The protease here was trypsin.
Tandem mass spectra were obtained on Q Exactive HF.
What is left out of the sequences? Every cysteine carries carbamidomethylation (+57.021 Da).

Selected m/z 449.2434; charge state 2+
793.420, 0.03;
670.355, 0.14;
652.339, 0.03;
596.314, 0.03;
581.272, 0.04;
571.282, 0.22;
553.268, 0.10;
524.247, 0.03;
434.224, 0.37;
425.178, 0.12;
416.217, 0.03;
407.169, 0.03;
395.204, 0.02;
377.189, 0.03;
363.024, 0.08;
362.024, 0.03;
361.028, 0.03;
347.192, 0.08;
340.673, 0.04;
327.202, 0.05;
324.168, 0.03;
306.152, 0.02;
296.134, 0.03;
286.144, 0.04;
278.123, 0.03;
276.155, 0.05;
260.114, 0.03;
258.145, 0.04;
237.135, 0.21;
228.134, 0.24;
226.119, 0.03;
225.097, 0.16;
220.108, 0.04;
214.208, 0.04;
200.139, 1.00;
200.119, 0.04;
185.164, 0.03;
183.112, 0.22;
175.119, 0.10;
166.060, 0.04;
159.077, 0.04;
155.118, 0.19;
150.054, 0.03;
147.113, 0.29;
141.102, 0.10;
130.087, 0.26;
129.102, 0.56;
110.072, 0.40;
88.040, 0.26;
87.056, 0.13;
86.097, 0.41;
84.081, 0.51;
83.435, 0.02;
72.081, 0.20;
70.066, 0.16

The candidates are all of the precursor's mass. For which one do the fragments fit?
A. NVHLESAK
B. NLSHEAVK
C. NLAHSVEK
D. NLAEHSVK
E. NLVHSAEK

Answer: E
How many b and y ions match? 3 for A, 4 for B, 4 for C, 3 for D and 9 for E.

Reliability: 99%
Peak annotations: 200.139 is a2, 129.102 is y1-H2O, 84.081 is immonium K-NH3, 86.097 is immonium L/I, 110.072 is immonium H, 434.224 is y4, 147.113 is y1, 130.087 is y1-NH3, 228.134 is b2, 571.282 is y5, 237.135 is VH internal, 72.081 is immonium V, 225.097 is HS internal, 670.355 is y6, 87.056 is a1, 425.178 is HSAE internal, 553.268 is y5-H2O, 347.192 is y3, 327.202 is b3, 276.155 is y2, 258.145 is y2-H2O, 286.144 is y5++, 159.077 is SA internal, 296.134 is HSA internal, 652.339 is y6-H2O, 324.168 is VHS internal, 416.217 is y4-H2O, 278.123 is HSA-H2O internal, 395.204 is VHSA internal